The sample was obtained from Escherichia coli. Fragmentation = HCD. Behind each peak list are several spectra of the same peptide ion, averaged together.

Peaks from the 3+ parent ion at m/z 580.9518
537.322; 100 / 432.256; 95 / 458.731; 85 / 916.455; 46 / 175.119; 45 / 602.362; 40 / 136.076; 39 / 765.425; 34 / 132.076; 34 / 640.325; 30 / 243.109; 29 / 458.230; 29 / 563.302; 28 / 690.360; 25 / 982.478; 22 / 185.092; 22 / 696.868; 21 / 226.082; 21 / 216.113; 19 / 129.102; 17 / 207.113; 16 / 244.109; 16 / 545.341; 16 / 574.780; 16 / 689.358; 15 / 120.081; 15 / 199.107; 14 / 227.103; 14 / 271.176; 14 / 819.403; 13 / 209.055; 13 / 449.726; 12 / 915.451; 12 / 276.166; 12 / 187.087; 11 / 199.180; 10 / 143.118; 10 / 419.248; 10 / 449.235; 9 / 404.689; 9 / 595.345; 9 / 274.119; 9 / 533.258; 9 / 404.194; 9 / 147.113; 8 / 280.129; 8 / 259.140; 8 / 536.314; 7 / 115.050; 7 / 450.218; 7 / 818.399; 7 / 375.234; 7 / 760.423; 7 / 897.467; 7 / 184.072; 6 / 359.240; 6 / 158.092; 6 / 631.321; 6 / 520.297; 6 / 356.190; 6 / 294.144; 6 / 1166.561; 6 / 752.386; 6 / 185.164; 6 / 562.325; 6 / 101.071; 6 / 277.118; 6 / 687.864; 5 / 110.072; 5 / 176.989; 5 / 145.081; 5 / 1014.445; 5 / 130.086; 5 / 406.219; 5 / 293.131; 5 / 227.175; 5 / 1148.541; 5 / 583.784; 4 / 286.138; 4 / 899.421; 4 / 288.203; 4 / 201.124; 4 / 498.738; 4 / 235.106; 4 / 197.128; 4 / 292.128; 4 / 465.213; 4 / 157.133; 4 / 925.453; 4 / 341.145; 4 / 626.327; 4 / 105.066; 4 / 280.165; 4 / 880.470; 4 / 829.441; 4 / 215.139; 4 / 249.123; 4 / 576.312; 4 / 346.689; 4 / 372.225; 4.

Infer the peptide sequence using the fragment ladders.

The precursor ion (m/z 580.9518, charge 3+) has a neutral mass of 1739.834 Da.

y ions read from the C-terminal end; the starting point is water plus a proton (19.018):
y1 175.119: +156.101 = R
y2 276.166: +101.047 = T
y3 375.234: +99.068 = V
y4 432.256: +57.022 = G
y5 545.341: +113.085 = L/I
y6 602.362: +57.021 = G
y7 765.425: +163.063 = Y
y 925.453: +160.028 = perhaps C + G (order unknown)
y 982.478: +57.025 = G
From the final y ion to the whole peptide (MH+): 758.36 = a gap, not read here

b ions, from the N-terminus, starting at a proton (1.007):
b2 243.109: +242.102 = perhaps N + Q (order unknown)
b3 356.190: +113.081 = L/I

b 356.190 plus y 982.478 differs from the neutral mass plus two protons by 403.18 = a gap, not read here

These steps get as far as {242.102}L{403.18}G{160.028}YGLGVTR, leaving the gaps open. Read L as L or I.

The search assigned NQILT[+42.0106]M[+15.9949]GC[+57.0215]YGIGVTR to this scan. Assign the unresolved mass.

NQ weighs 242.102, for the gap of 242.102.
LT[+42.0106]M[+15.9949] weighs 403.178, for the gap of 403.18.
C[+57.0215] weighs 160.031, for the gap of 160.028.
Whole peptide: calculated 1739.833 Da, measured 1739.834.

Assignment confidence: near certain, 99%
Ions assigned: 101.071: imm Q; 136.076: imm Y; 158.092: y1-NH3; 175.119: y1; 226.082: b2-NH3; 243.109: b2; 259.140: y2-NH3; 276.166: y2; 356.190: b3; 375.234: y3; 432.256: y4; 545.341: y5; 602.362: y6; 752.386: b7-CH4SO; 765.425: y7; 925.453: y8; 982.478: y9